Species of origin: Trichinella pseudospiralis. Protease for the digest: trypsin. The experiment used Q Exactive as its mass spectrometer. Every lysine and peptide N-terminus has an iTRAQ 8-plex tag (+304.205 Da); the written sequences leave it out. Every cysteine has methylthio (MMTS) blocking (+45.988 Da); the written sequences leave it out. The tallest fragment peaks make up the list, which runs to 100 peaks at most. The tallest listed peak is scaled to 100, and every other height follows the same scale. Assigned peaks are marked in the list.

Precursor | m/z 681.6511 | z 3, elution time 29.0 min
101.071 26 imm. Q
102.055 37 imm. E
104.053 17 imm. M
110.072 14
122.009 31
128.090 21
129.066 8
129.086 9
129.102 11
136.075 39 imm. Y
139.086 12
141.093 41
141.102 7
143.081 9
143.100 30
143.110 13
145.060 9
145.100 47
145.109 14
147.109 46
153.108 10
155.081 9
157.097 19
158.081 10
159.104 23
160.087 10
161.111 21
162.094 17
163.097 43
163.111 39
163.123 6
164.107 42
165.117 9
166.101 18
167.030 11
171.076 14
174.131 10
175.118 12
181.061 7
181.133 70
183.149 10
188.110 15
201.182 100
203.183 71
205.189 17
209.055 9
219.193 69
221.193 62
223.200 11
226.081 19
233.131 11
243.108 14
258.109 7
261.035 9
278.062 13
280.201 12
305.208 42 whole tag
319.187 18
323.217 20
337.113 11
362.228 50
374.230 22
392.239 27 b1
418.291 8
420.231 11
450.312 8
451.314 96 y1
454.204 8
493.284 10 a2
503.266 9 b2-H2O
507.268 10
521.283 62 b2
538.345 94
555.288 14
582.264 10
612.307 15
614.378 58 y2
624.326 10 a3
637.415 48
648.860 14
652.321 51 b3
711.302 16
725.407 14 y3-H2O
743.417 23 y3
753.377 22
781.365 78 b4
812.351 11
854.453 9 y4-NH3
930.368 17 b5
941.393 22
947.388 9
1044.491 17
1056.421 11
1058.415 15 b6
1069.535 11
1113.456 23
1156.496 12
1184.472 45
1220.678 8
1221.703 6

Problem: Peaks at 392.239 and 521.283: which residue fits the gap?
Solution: Between the peaks lies a gap of 129.044, matching glutamate (E), for which the residue mass is 129.043.

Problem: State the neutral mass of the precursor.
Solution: 2041.931 Da. Working: subtract the proton mass 1.00728 from the m/z, then multiply by 3.

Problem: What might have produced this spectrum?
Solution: SEMECQNQEYK
Assignment confidence: 0.99

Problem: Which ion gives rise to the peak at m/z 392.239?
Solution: For m/z 392.239, the assignment is b1: the first residue (S), charge 1+.

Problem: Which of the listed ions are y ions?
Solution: y1, y2 and y3.